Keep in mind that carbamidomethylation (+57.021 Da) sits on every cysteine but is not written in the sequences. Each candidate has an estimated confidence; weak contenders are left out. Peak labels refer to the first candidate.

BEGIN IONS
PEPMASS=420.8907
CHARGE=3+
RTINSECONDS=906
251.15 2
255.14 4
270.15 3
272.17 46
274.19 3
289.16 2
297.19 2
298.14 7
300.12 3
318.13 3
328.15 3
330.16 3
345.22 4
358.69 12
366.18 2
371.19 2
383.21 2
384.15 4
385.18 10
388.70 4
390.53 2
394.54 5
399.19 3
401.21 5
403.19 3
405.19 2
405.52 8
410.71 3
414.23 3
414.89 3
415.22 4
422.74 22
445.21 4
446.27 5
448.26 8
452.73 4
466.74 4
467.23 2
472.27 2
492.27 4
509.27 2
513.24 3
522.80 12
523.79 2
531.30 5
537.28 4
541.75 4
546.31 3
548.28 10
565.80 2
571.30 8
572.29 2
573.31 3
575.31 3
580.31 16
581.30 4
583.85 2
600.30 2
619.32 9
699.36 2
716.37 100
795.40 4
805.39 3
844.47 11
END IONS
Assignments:
y6: 716.37
y2: 272.17
y7^2+: 422.74
y10^2+: 580.31
y6^2+: 358.69
y9^2+: 522.80
y7: 844.47
y4: 548.28
y5: 619.32
y10-18^2+: 571.30
y3: 401.21
y2-17: 255.14
PAFE internal: 445.21
p-18^3+: 414.89
b3: 318.13
b4-18: 399.19
y7-17^2+: 414.23
b3-18: 300.12
y8^2+: 472.27
y3-18: 383.21
KPA internal: 297.19
Ranking: {"TDTVKPAFEPR": "firm, 99%"}
Elemental formula: C56H89N15O18 | Calculated monoisotopic mass: 1259.6510 Da | Precursor mass error: -0.6 ppm | Share of listed intensity explained: 65% | Backbone bonds with an ion: 9 of 10 | Organism: Myxococcus xanthus | Observed mass: 1259.650 Da | Residues whose order the peaks leave open: P10-R11

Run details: The sample is from Myxococcus xanthus DK 1622. Sample conditions: strain: DK1622 background; material: cells. Proteolysis: trypsin. Instrument used: Orbitrap Exploris 480. Fragmentation used: HCD.